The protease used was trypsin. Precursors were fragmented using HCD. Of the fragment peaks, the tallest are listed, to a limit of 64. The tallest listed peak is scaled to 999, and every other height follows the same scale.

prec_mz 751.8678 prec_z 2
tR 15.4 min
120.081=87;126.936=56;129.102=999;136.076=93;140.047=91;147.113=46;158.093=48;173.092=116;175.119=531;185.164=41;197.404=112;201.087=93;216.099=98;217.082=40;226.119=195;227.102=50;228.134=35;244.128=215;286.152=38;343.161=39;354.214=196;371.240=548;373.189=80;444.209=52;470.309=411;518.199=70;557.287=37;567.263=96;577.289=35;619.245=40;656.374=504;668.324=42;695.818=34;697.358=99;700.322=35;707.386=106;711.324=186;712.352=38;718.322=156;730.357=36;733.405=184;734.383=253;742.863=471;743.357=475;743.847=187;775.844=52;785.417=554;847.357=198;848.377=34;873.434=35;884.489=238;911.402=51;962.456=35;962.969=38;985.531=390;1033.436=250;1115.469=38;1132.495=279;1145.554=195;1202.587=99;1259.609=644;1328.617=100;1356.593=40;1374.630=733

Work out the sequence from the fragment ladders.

The precursor ion at m/z 751.8678 carries charge 2+, so its neutral mass is 1501.721 Da.

Starting from water plus a proton (19.018), the y series reads from the C-terminus:
y1 175.119: +156.101 = R
y3 371.240: +196.121 = a gap that may be P + V (this step gives no order)
y4 470.309: +99.069 = V
y(n) 656.374: +186.065 = a gap that may be W, or A + D, or E + G (this step gives no order)
y(n) 785.417: +129.043 = E
y(n) 884.489: +99.072 = V
y(n) 985.531: +101.042 = T
y(n) 1145.554: +160.023 = C(+57.02)
y(n) 1202.587: +57.033 = G
y(n) 1259.609: +57.022 = G
y(n) 1374.630: +115.021 = D
From the last y ion to the intact peptide (MH+): 128.10 = K

b series, N-terminal residue first, counted from a proton (1.007):
b2 244.128: +243.121 = a gap that may be D + K, or G + W, or R + S (this step gives no order)
b(n) 518.199: +274.071 = a gap that may be C(+57.02) + N (this step gives no order)
b(n) 619.245: +101.046 = T
b(n) 718.322: +99.077 = V
b(n) 847.357: +129.035 = E
b(n) 1033.436: +186.079 = a gap that may be W, or A + D, or E + G (this step gives no order)
b(n) 1132.495: +99.059 = V
b(n) 1328.617: +196.122 = a gap that may be P + V (this step gives no order)
What remains between the final b ion and the whole peptide (MH+, less water)? 156.10 = R

These steps get as far as KDGGC[Carbamidomethyl]TVE<gap 186.079>V<gap 196.122>R, leaving the gaps open.

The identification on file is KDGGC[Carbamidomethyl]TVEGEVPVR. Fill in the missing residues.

GE weighs 186.064, for the gap of 186.079.
PV weighs 196.121, for the gap of 196.122.
The whole peptide comes to 1501.719 Da, against 1501.721 measured.

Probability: 0.99
What each peak is: 158.09 -> y1-NH3+, 175.12 -> y1+, 226.12 -> b2-H2O+, 227.10 -> b2-NH3+, 244.13 -> b2+, 354.21 -> y3-NH3+, 371.24 -> y3+, 470.31 -> y4+, 518.20 -> b5+, 619.25 -> b6+, 656.37 -> y6+, 718.32 -> b7+, 742.86 -> precursor-H2O++, 743.36 -> precursor-NH3++, 785.42 -> y7+, 847.36 -> b8+, 884.49 -> y8+, 985.53 -> y9+, 1033.44 -> b10+, 1115.47 -> b11-NH3+, 1132.50 -> b11+, 1145.55 -> y10+, 1202.59 -> y11+, 1259.61 -> y12+, 1328.62 -> b13+, 1374.63 -> y13+